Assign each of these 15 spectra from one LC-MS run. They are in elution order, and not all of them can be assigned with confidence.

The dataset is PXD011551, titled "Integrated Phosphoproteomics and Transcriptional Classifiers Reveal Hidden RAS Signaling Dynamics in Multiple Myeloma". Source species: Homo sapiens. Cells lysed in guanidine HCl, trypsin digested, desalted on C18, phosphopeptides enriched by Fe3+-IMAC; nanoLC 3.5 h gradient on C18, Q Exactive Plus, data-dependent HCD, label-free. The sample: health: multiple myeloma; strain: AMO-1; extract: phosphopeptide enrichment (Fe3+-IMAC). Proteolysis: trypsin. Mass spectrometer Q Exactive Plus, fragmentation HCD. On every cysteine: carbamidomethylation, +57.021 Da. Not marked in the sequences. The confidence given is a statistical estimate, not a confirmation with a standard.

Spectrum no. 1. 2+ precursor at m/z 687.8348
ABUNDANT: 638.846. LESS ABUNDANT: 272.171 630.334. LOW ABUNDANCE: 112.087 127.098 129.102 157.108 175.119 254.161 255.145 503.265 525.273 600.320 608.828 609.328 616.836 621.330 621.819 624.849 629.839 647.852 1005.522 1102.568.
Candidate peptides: {"RGLLSNHTGS[Phospho]PR": "55%", "anything else": "45%"}
Annotation: [(112.09, "immonium R-NH3"), (157.11, "y1-H2O"), (175.12, "y1"), (254.16, "y2-H2O"), (255.15, "y2-NH3"), (272.17, "y2"), (503.27, "b10-H3PO4++"), (638.85, "parent-H3PO4++"), (1005.52, "b10-H3PO4"), (1102.57, "b11-H3PO4")]

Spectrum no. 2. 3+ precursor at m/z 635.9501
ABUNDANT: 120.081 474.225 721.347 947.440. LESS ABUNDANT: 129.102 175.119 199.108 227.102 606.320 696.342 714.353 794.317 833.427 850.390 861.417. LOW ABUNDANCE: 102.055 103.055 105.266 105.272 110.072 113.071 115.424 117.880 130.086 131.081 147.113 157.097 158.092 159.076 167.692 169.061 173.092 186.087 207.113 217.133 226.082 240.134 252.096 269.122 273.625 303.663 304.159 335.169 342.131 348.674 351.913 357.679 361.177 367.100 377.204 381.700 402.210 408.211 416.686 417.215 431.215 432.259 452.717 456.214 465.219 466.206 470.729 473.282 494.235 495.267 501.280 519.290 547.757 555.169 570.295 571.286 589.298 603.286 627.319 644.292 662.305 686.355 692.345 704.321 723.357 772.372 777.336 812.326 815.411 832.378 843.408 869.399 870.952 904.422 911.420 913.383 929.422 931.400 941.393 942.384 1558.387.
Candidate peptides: {"ASSRVS[Phospho]GSFPEDSSKER": "95%"}
Annotation: [(102.06, "immonium E"), (120.08, "immonium F"), (131.08, "a2"), (158.09, "y1-NH3"), (159.08, "b2"), (175.12, "y1"), (199.11, "int(PE-CO)"), (227.10, "int(PE)"), (303.66, "y5++"), (304.16, "y2"), (342.13, "int(PED)"), (357.68, "b8-H3PO4++"), (361.18, "y6++"), (402.21, "b4"), (431.22, "b9-H3PO4++"), (432.26, "y3"), (465.22, "y8-H2O++"), (473.28, "a5"), (474.23, "y8++"), (501.28, "b5"), (519.29, "y4"), (547.76, "y9++"), (570.30, "b6-H3PO4"), (589.30, "y5-NH3"), (603.29, "parent-H3PO4+++"), (606.32, "y5"), (627.32, "b7-H3PO4"), (644.29, "int(PEDSSK)"), (704.32, "y6-NH3"), (714.35, "b8-H3PO4"), (721.35, "y6"), (794.32, "b8-H2O"), (812.33, "b8"), (832.38, "y7-H2O"), (850.39, "y7"), (861.42, "b9-H3PO4"), (929.42, "y8-H2O"), (941.39, "b9-H2O"), (947.44, "y8")]

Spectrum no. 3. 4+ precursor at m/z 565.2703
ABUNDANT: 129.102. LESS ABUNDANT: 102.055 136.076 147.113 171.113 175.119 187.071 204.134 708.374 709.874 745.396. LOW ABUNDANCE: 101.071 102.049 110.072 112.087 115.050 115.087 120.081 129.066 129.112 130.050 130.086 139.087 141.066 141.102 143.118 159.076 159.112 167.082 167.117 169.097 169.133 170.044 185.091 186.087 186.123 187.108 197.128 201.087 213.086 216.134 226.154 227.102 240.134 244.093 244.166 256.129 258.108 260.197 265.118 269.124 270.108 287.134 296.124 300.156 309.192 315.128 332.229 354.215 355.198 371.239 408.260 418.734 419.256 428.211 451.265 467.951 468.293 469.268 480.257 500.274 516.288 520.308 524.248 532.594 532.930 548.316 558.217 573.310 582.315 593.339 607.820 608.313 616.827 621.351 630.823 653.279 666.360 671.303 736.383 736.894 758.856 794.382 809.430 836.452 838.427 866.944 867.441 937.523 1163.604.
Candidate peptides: {"LGAGEGGEASVS[Phospho]PEKTSTTSKGK": "99%"}
Annotation: [(102.06, "immonium E"), (129.10, "y1-H2O"), (130.09, "y1-NH3"), (143.12, "a2"), (147.11, "y1"), (171.11, "b2"), (186.09, "int(GAG)"), (186.12, "y2-H2O"), (187.11, "y2-NH3"), (204.13, "y2"), (244.09, "int(GEG)"), (258.11, "int(AGE)"), (315.13, "int(GAGE)"), (332.23, "y3"), (355.20, "int(PEK)"), (419.26, "y4"), (428.21, "b5"), (469.27, "y9++"), (520.31, "y5"), (524.25, "b7-H2O"), (573.31, "y11-H2O++"), (582.32, "y11++"), (616.83, "y12-H3PO4++"), (621.35, "y6"), (653.28, "b8-H2O"), (666.36, "y13-H3PO4++"), (671.30, "b8"), (709.87, "y14-H3PO4++"), (745.40, "y15-H3PO4++"), (758.86, "y14++"), (794.38, "y15++"), (809.43, "y8"), (838.43, "y17-H3PO4++"), (866.94, "y18-H3PO4++"), (867.44, "y18-H3PO4++ 13C"), (937.52, "y9"), (1163.60, "y11")]

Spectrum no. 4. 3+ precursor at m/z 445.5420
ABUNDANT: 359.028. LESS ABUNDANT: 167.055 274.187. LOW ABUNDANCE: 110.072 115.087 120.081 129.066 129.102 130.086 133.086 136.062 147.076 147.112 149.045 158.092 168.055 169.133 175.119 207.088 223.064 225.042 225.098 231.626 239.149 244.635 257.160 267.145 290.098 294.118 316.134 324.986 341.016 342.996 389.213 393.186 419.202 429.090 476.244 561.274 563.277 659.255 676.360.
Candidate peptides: {"VSHS[Phospho]PALSSDVR": "90%", "VS[Phospho]HSPALSSDVR": "10%"}
Positional isomers that this scan does not fully resolve.
Annotation for the first candidate: [(110.07, "immonium H"), (158.09, "y1-NH3"), (175.12, "y1"), (257.16, "y2-NH3"), (274.19, "y2"), (290.10, "int(SSD)"), (389.21, "y3"), (393.19, "b4-H3PO4"), (476.24, "y4"), (561.27, "b6-H3PO4"), (563.28, "y5"), (659.26, "b6"), (676.36, "y6")]

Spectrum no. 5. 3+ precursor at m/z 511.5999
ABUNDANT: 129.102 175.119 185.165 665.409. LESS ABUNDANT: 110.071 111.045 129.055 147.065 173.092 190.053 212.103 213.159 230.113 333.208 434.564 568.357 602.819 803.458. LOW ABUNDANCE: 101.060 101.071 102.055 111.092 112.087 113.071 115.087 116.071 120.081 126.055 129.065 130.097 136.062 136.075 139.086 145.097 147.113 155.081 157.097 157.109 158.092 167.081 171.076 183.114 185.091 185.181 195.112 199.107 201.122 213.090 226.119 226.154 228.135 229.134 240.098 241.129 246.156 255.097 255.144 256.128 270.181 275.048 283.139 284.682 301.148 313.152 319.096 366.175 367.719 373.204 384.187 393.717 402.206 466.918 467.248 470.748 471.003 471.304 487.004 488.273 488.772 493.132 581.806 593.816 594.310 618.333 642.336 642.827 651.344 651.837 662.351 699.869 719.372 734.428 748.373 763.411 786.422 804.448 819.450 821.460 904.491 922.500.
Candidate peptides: {"LVGATATSS[Phospho]PPPKAR": "98%"}
Annotation: [(112.09, "immonium R-NH3"), (157.11, "y1-H2O"), (158.09, "y1-NH3"), (175.12, "y1"), (185.17, "a2"), (212.10, "int(GAT-H2O)"), (213.16, "b2"), (228.14, "int(VGA)"), (230.11, "int(GAT)"), (246.16, "y2"), (270.18, "b3"), (284.68, "y5++"), (301.15, "int(GATA)"), (333.21, "y6++"), (367.72, "y7-H3PO4++"), (471.30, "y4"), (568.36, "y5"), (665.41, "y6"), (734.43, "y7-H3PO4"), (821.46, "y8-H3PO4")]

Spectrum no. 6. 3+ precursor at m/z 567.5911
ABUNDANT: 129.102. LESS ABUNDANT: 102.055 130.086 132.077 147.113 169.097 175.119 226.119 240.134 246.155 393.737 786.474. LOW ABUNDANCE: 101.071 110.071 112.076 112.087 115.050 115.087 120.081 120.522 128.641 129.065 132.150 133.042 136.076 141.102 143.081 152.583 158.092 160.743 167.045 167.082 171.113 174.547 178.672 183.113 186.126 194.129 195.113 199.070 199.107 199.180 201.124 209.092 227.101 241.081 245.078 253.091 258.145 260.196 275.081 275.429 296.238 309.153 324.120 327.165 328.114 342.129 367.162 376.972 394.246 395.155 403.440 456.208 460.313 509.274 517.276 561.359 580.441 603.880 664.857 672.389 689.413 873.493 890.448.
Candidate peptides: {"NCS[Phospho]EEKSPQTSILK": "85%", "NCSEEKS[Phospho]PQTSILK": "15%"}
Positional isomers that this scan does not fully resolve.
Annotation for the first candidate: [(101.07, "immonium Q"), (102.06, "immonium E"), (129.10, "y1-H2O"), (130.09, "y1-NH3"), (133.04, "immonium C(cam)"), (147.11, "y1"), (260.20, "y2"), (275.08, "b2"), (309.15, "int(PQT-H2O)"), (327.17, "int(PQT)"), (393.74, "y7++"), (460.31, "y4"), (561.36, "y5"), (664.86, "y12-H3PO4++"), (672.39, "y6-NH3"), (689.41, "y6"), (786.47, "y7"), (873.49, "y8")]

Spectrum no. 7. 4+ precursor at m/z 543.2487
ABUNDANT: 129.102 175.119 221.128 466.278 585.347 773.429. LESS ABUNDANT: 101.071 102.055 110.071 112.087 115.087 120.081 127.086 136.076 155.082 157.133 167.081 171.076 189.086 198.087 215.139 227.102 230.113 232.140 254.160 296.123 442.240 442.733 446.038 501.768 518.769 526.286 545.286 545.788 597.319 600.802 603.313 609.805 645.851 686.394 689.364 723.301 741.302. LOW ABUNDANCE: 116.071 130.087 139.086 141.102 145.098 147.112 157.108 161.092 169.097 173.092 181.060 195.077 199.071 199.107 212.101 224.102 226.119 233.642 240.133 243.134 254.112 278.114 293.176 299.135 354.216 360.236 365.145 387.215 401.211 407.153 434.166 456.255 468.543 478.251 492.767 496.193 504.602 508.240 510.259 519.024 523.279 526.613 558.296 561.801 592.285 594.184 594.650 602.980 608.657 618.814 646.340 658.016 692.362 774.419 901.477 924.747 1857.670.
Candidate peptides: {"AES[Phospho]PESSAIESTQSTPQKGR": "80%", "AESPESS[Phospho]AIESTQSTPQKGR": "10%", "AESPES[Phospho]SAIESTQSTPQKGR": "10%"}
Positional isomers that this scan does not fully resolve.
Annotation for the first candidate: [(101.07, "immonium Q"), (102.06, "immonium E"), (112.09, "immonium R-NH3"), (157.11, "y1-H2O"), (173.09, "a2"), (175.12, "y1"), (232.14, "y2"), (293.18, "y5++"), (354.22, "int(PQK)"), (360.24, "y3"), (387.22, "y7++"), (442.24, "y8-H2O++"), (442.73, "y8-NH3++"), (492.77, "y9-H2O++"), (501.77, "y9++"), (545.29, "y10++"), (545.79, "y10++ 13C"), (585.35, "y5"), (594.18, "b5"), (600.80, "y11-H2O++"), (609.81, "y11++"), (686.39, "y6"), (741.30, "b8-H3PO4"), (773.43, "y7"), (901.48, "y8")]

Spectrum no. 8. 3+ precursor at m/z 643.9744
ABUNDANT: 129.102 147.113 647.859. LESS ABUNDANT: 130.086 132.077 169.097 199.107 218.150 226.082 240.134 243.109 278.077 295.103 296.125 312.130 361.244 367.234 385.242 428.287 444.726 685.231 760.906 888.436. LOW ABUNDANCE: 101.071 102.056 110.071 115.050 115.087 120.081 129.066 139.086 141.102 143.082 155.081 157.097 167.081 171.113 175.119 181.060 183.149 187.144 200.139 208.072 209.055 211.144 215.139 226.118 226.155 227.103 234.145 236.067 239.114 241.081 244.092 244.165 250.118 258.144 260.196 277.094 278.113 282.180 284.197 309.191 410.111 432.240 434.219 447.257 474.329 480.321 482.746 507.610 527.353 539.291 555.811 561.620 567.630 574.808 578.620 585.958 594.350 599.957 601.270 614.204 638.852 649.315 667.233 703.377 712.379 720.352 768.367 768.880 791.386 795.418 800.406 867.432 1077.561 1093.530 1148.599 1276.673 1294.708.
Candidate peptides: {"NQS[Phospho]PEPSSGPRGEVPLAK": "99%"}
Annotation: [(101.07, "immonium Q"), (102.06, "immonium E"), (129.10, "y1-H2O"), (130.09, "y1-NH3"), (147.11, "y1"), (200.14, "y2-H2O"), (218.15, "y2"), (226.08, "b2-NH3"), (243.11, "b2"), (282.18, "int(PLA)"), (312.13, "b3-H3PO4"), (410.11, "b3"), (428.29, "y4"), (507.61, "y15+++"), (527.35, "y5"), (539.29, "int(PRGEV)"), (555.81, "y11++"), (638.85, "y13-H2O++"), (647.86, "y13++"), (703.38, "y14-H2O++"), (712.38, "y14++"), (760.91, "y15++"), (795.42, "y16-H3PO4++"), (1294.71, "y13")]

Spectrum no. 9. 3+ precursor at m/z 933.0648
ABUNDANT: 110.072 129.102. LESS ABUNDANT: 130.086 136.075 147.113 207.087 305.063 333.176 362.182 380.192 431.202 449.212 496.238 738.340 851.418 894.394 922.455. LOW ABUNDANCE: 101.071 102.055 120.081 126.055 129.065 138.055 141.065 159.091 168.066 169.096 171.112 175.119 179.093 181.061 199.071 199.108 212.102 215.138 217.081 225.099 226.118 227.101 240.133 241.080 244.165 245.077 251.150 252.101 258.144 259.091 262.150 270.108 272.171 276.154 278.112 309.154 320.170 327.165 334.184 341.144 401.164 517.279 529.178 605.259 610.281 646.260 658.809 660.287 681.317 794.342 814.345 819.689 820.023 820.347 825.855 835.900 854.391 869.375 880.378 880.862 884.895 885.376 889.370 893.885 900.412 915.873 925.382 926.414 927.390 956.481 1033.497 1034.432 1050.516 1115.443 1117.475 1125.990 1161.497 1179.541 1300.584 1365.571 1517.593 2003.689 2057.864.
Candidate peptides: {"ELHS[Phospho]PSSELSSCSHEQALGANYGEK": "99%"}
Annotation: [(101.07, "immonium Q"), (102.06, "a1"), (110.07, "immonium H"), (129.07, "int(GA)"), (129.10, "y1-H2O"), (130.09, "y1-NH3"), (136.08, "immonium Y"), (147.11, "y1"), (171.11, "int(LG)"), (199.07, "int(SE-H2O)"), (207.09, "int(SH-H2O)"), (215.14, "a2"), (217.08, "int(SE)"), (225.10, "int(SH)"), (251.15, "int(LH)"), (258.14, "y2-H2O"), (276.15, "y2"), (278.11, "int(NY)"), (305.06, "int(HS[Phospho])"), (333.18, "y3"), (362.18, "b3-H2O"), (380.19, "b3"), (401.16, "int(PSSE)"), (449.21, "b4-H3PO4"), (496.24, "y4"), (529.18, "b4-H2O"), (610.28, "y5"), (658.81, "y12++"), (681.32, "y6"), (738.34, "y7"), (825.86, "y15++"), (851.42, "y8"), (869.38, "y16++"), (889.37, "b16-H3PO4++"), (900.41, "parent-H3PO4+++"), (922.46, "y9"), (927.39, "parent-NH3+++"), (1033.50, "y10-NH3"), (1050.52, "y10"), (1117.48, "y21-NH3++"), (1125.99, "y21++"), (1179.54, "y11")]

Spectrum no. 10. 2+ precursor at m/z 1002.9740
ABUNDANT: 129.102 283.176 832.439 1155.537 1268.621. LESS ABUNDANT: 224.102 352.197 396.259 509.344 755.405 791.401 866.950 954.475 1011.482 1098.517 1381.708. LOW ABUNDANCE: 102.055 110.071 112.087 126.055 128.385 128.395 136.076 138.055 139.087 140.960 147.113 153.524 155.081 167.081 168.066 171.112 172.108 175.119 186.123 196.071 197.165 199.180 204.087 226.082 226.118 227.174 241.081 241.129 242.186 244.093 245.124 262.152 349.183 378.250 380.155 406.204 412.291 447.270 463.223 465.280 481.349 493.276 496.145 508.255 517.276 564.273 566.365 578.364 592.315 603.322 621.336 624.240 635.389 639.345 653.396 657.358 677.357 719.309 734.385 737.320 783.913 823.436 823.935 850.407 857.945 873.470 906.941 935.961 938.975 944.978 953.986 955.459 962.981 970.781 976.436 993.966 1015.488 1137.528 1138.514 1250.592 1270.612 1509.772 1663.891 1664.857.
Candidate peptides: {"SSS[Phospho]PGKLLGSGYGGLTGGSSR": "90%", "S[Phospho]SSPGKLLGSGYGGLTGGSSR": "5%"}
Positional isomers that this scan does not fully resolve.
Annotation for the first candidate: [(112.09, "immonium R-NH3"), (136.08, "immonium Y"), (155.08, "int(PG)"), (171.11, "int(LG)"), (175.12, "y1"), (186.12, "int(GK)"), (199.18, "int(LL-CO)"), (227.17, "int(LL)"), (242.19, "int(KL)"), (244.09, "b3-H3PO4"), (245.12, "y2-NH3"), (262.15, "y2"), (283.18, "int(PGK)"), (349.18, "y3"), (396.26, "int(PGKL)"), (406.20, "y4"), (412.29, "int(GKLL)"), (463.22, "y5"), (496.15, "b5"), (509.34, "int(PGKLL)"), (564.27, "y6"), (566.37, "int(PGKLLG)"), (624.24, "b6"), (639.35, "b7-H3PO4"), (677.36, "y7"), (719.31, "b7-H2O"), (734.39, "y8"), (737.32, "b7"), (755.41, "y16++"), (783.91, "y17++"), (791.40, "y9"), (823.44, "y18-H2O++"), (823.94, "y18-NH3++"), (832.44, "y18++"), (850.41, "b8"), (866.95, "y19-H3PO4++"), (906.94, "y19-H2O++"), (953.99, "parent-H3PO4++"), (993.97, "parent-H2O++"), (1011.48, "y11"), (1098.52, "y12"), (1137.53, "y13-H2O"), (1138.51, "y13-NH3"), (1155.54, "y13"), (1268.62, "y14"), (1381.71, "y15")]

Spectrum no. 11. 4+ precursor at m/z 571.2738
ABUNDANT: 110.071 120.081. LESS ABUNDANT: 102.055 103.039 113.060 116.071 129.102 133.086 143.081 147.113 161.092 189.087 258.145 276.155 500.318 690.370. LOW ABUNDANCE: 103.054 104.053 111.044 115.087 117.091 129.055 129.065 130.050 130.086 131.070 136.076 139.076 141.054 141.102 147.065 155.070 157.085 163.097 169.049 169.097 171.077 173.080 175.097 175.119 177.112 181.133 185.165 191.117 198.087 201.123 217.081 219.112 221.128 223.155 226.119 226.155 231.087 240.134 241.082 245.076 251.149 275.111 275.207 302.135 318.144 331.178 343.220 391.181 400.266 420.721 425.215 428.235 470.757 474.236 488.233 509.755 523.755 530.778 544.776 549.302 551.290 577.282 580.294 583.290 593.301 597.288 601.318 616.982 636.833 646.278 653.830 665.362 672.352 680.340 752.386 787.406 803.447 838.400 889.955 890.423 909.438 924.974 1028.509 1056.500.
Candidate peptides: {"STFAGS[Phospho]PERESIHILSVDEK": "85%", "STFAGSPERES[Phospho]IHILSVDEK": "15%"}
Positional isomers that this scan does not fully resolve.
Annotation for the first candidate: [(102.06, "immonium E"), (110.07, "immonium H"), (120.08, "immonium F"), (129.07, "int(AG)"), (129.10, "y1-H2O"), (130.09, "y1-NH3"), (147.11, "y1"), (161.09, "a2"), (171.08, "b2-H2O"), (189.09, "b2"), (191.12, "int(FA-CO)"), (201.12, "int(SI)"), (217.08, "int(ES)"), (219.11, "int(FA)"), (223.16, "int(IH-CO)"), (245.08, "int(DE)"), (251.15, "int(IH)"), (258.15, "y2-H2O"), (276.16, "y2"), (302.14, "int(SVD)"), (318.14, "b3-H2O"), (391.18, "y3"), (470.76, "y8++"), (551.29, "y14+++"), (577.28, "y5"), (672.35, "y6-H2O"), (690.37, "y6"), (803.45, "y7"), (924.97, "y17-H3PO4++")]

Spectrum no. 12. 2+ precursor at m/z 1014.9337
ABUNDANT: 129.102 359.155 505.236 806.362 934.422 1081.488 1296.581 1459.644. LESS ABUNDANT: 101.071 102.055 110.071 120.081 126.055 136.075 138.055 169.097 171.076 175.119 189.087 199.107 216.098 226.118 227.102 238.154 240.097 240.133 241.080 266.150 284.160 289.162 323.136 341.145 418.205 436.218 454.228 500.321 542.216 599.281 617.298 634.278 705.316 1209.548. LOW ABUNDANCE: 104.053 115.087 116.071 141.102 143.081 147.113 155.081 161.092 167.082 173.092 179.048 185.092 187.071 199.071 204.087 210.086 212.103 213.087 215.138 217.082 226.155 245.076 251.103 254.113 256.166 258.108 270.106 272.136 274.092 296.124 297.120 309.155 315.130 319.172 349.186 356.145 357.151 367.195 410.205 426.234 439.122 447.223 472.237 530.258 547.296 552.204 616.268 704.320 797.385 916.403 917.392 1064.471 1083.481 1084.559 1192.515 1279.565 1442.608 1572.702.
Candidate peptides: {"STS[Phospho]TLYSQFQTAESENR": "80%", "ST[Phospho]STLYSQFQTAESENR": "10%", "STST[Phospho]LYSQFQTAESENR": "5%"}
Positional isomers that this scan does not fully resolve.
Annotation for the first candidate: [(101.07, "immonium Q"), (102.06, "immonium E"), (120.08, "immonium F"), (136.08, "immonium Y"), (155.08, "int(TA-H2O)"), (161.09, "a2"), (171.08, "b2-H2O"), (173.09, "int(TA)"), (175.12, "y1"), (189.09, "b2"), (199.07, "int(ES-H2O)"), (215.14, "int(TL)"), (216.10, "int(SQ)"), (217.08, "int(ES)"), (251.10, "int(YS)"), (258.11, "b3-H3PO4"), (272.14, "y2-NH3"), (289.16, "y2"), (359.16, "b4-H3PO4"), (418.21, "y3"), (439.12, "b4-H2O"), (472.24, "b5-H3PO4"), (505.24, "y4"), (552.20, "b5-H2O"), (616.27, "y5-H2O"), (634.28, "y5"), (705.32, "y6"), (806.36, "y7"), (916.40, "y8-H2O"), (917.39, "y8-NH3"), (934.42, "y8"), (1064.47, "y9-NH3"), (1081.49, "y9"), (1192.52, "y10-NH3"), (1209.55, "y10"), (1279.57, "y11-NH3"), (1296.58, "y11"), (1442.61, "y12-NH3"), (1459.64, "y12")]

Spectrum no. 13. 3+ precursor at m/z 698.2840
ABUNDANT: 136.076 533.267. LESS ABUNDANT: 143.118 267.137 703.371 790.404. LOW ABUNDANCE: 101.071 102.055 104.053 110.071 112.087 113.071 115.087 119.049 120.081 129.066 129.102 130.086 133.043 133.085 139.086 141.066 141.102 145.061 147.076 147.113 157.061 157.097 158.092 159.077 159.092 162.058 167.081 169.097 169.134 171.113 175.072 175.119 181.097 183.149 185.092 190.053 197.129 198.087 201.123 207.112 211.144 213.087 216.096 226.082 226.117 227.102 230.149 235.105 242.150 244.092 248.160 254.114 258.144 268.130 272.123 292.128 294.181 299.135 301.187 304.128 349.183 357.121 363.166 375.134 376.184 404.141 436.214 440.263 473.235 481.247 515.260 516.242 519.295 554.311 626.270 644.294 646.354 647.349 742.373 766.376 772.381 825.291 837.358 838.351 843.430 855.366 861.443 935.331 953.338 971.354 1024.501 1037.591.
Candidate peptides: {"SSS[Phospho]MSSLT[Phospho]GAYASGIPSSSR": "20%", "SSSMSS[Phospho]LT[Phospho]GAYASGIPSSSR": "15%", "SSS[Phospho]MSS[Phospho]LTGAYASGIPSSSR": "15%", "SSSMS[Phospho]SLT[Phospho]GAYASGIPSSSR": "15%", "anything else": "35%"}
Positional isomers that this scan does not fully resolve.
Annotation for the first candidate: [(101.07, "int(GA-CO)"), (104.05, "immonium M"), (112.09, "immonium R-NH3"), (129.07, "int(GA)"), (136.08, "immonium Y"), (141.07, "int(AS-H2O)"), (143.12, "int(GI-CO)"), (145.06, "int(SG)"), (147.08, "a2"), (157.06, "b2-H2O"), (157.10, "int(PS-CO)"), (158.09, "y1-NH3"), (159.08, "int(AS)"), (167.08, "int(PS-H2O)"), (171.11, "int(GI)"), (175.07, "b2"), (175.12, "y1"), (183.15, "int(IP-CO)"), (185.09, "int(PS)"), (198.09, "int(ASG-H2O)"), (201.12, "int(SL)"), (207.11, "int(AY-CO)"), (211.14, "int(IP)"), (216.10, "int(ASG)"), (235.11, "int(AY)"), (244.09, "b3-H3PO4"), (254.11, "int(PSS-H2O)"), (258.14, "int(SGI)"), (267.14, "y5++"), (272.12, "int(PSS)"), (292.13, "int(GAY)"), (349.18, "y3"), (363.17, "int(GAYA)"), (375.13, "b4-H3PO4"), (436.21, "y4"), (515.26, "y5-H2O"), (516.24, "y5-NH3"), (533.27, "y5"), (646.35, "y6"), (703.37, "y7"), (790.40, "y8"), (843.43, "y9-H2O"), (861.44, "y9"), (971.35, "b10-H3PO4"), (1024.50, "y10")]

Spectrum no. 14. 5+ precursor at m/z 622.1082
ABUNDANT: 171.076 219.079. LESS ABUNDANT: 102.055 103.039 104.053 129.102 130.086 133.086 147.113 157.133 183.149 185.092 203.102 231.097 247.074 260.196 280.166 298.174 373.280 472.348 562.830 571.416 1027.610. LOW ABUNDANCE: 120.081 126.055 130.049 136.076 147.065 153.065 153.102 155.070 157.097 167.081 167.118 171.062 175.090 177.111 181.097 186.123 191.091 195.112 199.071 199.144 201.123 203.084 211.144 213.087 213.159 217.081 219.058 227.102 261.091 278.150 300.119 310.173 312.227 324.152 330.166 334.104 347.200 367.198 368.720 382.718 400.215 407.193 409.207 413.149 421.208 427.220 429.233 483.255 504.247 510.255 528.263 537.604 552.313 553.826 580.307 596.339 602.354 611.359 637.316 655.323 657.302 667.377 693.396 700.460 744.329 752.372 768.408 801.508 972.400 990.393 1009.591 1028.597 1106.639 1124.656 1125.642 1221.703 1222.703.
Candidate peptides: {"DMSPLSETEMALGKDVT[Phospho]PPPETEVVLIK": "40%", "DMSPLS[Phospho]ETEMALGKDVTPPPETEVVLIK": "35%", "DMSPLSET[Phospho]EMALGKDVTPPPETEVVLIK": "15%", "anything else": "10%"}
Positional isomers that this scan does not fully resolve.
Annotation for the first candidate: [(102.06, "immonium E"), (104.05, "immonium M"), (129.10, "y1-H2O"), (130.09, "y1-NH3"), (147.11, "y1"), (219.08, "a2"), (247.07, "b2"), (260.20, "y2"), (280.17, "int(SPL-H2O)"), (298.17, "int(SPL)"), (312.23, "int(VVL)"), (324.15, "int(PPE)"), (330.17, "int(LSE)"), (334.10, "b3"), (373.28, "y3"), (413.15, "b4-H2O"), (421.21, "int(PPPE)"), (427.22, "int(PLSE)"), (429.23, "int(TEVV)"), (472.35, "y4"), (528.26, "int(PLSET)"), (553.83, "y10-H2O++"), (562.83, "y10++"), (571.42, "y5"), (602.35, "y11-H2O++"), (611.36, "y11++"), (700.46, "y6"), (801.51, "y7"), (972.40, "b9-H2O"), (1009.59, "y9-H2O"), (1027.61, "y9"), (1106.64, "y10-H2O"), (1124.66, "y10"), (1221.70, "y11"), (1222.70, "y11 13C")]

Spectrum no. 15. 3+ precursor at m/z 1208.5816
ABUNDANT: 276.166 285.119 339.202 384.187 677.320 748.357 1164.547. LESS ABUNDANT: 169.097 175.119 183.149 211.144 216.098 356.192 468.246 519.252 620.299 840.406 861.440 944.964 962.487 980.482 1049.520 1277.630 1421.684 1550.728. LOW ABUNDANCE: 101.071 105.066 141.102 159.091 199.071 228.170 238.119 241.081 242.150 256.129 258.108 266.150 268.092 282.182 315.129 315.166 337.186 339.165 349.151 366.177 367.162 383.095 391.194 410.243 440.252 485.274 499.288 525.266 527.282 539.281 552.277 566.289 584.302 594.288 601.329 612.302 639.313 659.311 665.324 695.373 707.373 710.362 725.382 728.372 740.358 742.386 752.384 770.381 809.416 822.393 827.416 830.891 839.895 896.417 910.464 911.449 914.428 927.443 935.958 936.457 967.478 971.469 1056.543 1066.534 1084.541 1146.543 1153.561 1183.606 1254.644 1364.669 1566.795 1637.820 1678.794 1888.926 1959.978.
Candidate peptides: {"SQS[Phospho]VPASTGLGWGSGLVAPLQEGSIDSTLAGTQDTR": "85%", "anything else": "15%"}
Annotation: [(101.07, "immonium Q"), (141.10, "int(PA-CO)"), (159.09, "immonium W"), (169.10, "int(PA)"), (175.12, "y1"), (183.15, "int(PL-CO)"), (199.07, "b2-NH3"), (211.14, "int(PL)"), (216.10, "b2"), (238.12, "int(PAS-H2O)"), (242.15, "int(LQ)"), (256.13, "int(PAS)"), (258.11, "int(QE)"), (276.17, "y2"), (282.18, "int(APL)"), (285.12, "b3-H3PO4"), (315.13, "int(QEG)"), (315.17, "int(GSGL)"), (339.17, "y6++"), (339.20, "int(PLQ)"), (383.10, "b3"), (384.19, "b4-H3PO4"), (391.19, "y3"), (410.24, "int(APLQ)"), (468.25, "int(PLQE)"), (519.25, "y4"), (525.27, "y10++"), (527.28, "int(PASTGL)"), (552.28, "b6-H3PO4"), (612.30, "int(PLQEGS)"), (620.30, "y5"), (639.31, "y12++"), (659.31, "y6-H2O"), (677.32, "y6"), (740.36, "b8-H3PO4"), (748.36, "y7"), (830.89, "y16-H2O++"), (839.90, "y16++"), (861.44, "y8"), (910.46, "b10-H3PO4"), (935.96, "y18-H2O++"), (936.46, "y18-NH3++"), (944.96, "y18++"), (962.49, "y9"), (967.48, "b11-H3PO4"), (971.47, "y19-H2O++"), (980.48, "y19++"), (1049.52, "y10"), (1146.54, "y11-H2O"), (1153.56, "b12-H3PO4"), (1164.55, "y11"), (1277.63, "y12"), (1364.67, "y13"), (1421.68, "y14"), (1550.73, "y15"), (1566.80, "b17-H3PO4"), (1637.82, "b18-H3PO4"), (1678.79, "y16"), (1888.93, "y18")]